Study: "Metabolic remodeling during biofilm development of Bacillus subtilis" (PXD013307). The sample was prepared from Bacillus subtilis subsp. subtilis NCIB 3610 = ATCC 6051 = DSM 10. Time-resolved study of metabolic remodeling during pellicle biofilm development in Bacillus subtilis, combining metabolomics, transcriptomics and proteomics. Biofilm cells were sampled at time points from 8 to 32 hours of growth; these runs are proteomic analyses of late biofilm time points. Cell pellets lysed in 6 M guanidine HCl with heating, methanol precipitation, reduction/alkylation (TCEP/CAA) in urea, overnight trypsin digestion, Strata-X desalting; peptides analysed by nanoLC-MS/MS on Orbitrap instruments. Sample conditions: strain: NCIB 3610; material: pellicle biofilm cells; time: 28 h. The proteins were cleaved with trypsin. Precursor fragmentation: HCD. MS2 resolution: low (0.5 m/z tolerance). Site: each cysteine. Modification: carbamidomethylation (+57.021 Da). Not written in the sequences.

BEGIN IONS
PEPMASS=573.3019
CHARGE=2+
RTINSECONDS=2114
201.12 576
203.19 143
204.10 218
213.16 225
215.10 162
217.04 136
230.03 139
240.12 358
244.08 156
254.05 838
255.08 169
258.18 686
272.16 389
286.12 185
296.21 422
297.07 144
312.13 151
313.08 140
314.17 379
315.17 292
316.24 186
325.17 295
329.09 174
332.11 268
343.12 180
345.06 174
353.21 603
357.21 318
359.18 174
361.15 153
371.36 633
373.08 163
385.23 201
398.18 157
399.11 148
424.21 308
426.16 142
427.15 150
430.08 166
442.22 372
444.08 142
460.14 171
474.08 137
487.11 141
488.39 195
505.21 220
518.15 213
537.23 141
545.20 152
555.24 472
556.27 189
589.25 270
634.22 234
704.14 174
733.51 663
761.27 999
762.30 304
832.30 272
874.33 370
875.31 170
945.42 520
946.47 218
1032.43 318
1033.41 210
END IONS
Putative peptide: LSALGDAWQGK
Reliability: very high
Mass error: +1.4 ppm | Backbone bonds with an ion: 9 of 10 | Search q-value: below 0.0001 | Protein match: Uncharacterized protein YfjA (yfjA, O31558) | Taxon: Bacillus subtilis
Fragment assignments: 761.27 y7 | 254.05 b3-H2O | 201.12 b2 | 945.42 y9 | 272.16 b3 | 314.17 y3-H2O | 442.22 b5 | 874.33 y8 | 1032.43 y10 | 357.21 a4 | 424.21 b5-H2O | 762.30 y7 iso1 | 589.25 y5 | 332.11 y3 | 204.10 y2 | 946.47 y9 iso1 | 518.15 y4 | 1033.41 y10 iso1 | 385.23 b4 | 704.14 y6 | 875.31 y8 iso1 | 244.08 a3